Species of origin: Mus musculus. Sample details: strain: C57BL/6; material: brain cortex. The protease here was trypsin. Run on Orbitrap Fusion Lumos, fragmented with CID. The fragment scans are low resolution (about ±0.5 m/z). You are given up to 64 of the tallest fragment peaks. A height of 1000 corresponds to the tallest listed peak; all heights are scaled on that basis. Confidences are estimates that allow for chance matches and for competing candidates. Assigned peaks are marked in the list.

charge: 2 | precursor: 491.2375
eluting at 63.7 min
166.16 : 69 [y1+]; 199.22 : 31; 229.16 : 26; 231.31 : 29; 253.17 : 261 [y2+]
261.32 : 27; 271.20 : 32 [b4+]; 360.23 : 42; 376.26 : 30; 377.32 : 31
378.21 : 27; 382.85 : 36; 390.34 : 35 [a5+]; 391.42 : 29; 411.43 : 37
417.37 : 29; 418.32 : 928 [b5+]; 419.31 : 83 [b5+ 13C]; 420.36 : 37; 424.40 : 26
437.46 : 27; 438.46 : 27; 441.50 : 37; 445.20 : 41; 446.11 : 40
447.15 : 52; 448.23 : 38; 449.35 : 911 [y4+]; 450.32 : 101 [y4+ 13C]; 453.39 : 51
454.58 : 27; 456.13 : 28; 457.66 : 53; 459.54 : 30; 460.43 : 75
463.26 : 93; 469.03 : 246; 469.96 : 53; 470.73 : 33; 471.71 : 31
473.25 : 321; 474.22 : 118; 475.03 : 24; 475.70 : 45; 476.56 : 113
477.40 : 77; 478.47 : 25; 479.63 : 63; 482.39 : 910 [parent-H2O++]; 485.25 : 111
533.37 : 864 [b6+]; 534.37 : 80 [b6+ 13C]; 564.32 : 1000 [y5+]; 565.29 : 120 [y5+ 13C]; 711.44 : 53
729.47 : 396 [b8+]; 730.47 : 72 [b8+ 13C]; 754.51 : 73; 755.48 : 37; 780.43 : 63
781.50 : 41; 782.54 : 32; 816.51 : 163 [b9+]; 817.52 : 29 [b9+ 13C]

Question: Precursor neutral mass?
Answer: A neutral mass of 980.460 Da follows from (m/z − 1.00728) × 2.

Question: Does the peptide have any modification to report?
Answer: No.

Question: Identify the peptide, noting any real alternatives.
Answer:
1. AGAAFDPVSF - confident

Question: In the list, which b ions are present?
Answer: b4, b5, b6, b8 and b9.

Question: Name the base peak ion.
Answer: m/z 564.32 is y5+: the last 5 residues (DPVSF), charge 1+.

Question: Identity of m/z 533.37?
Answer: The signal at m/z 533.37 corresponds to b6+, namely the first 6 residues (AGAAFD), charge 1+.

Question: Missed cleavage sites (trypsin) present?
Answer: It has none.